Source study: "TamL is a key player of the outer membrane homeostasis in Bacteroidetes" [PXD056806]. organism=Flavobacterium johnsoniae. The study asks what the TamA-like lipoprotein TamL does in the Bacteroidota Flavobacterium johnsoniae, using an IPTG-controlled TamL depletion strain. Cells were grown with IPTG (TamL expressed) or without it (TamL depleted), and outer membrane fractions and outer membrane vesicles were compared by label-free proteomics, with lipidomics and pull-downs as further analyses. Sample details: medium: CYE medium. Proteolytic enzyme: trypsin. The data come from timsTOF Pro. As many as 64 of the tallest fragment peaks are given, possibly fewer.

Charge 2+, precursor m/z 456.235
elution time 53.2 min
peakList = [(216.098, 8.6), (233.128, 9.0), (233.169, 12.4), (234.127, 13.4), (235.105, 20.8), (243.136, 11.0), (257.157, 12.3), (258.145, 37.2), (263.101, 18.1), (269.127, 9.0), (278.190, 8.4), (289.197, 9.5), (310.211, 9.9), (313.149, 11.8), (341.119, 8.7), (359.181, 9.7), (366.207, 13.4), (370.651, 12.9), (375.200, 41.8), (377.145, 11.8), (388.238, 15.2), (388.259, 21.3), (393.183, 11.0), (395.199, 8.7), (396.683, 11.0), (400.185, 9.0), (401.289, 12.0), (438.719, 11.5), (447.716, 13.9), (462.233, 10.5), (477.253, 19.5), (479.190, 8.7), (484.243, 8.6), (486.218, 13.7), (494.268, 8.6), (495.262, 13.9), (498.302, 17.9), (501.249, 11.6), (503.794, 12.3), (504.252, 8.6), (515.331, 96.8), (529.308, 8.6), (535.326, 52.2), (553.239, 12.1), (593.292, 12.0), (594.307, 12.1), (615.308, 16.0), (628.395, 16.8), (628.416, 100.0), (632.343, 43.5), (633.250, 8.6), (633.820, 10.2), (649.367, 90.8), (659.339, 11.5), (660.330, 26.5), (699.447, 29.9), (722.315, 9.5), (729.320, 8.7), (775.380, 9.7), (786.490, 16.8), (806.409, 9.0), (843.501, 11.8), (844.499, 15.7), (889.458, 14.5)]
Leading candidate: DFNFLQK - 0.40; DFNFIQK - 0.40; something unlisted - 0.20
Precursor neutral mass: 910.455 Da
Peak assignments (first sequence): 388.259 [y(3)], 535.326 [y(4)], 649.367 [y(5)], 263.101 [b(2)], 377.145 [b(3)], 258.145 [y(2)-NH3], 632.343 [y(5)-NH3], 235.105 [a(2)], 447.716 [precursor-NH3++], 375.200 [internal NFL]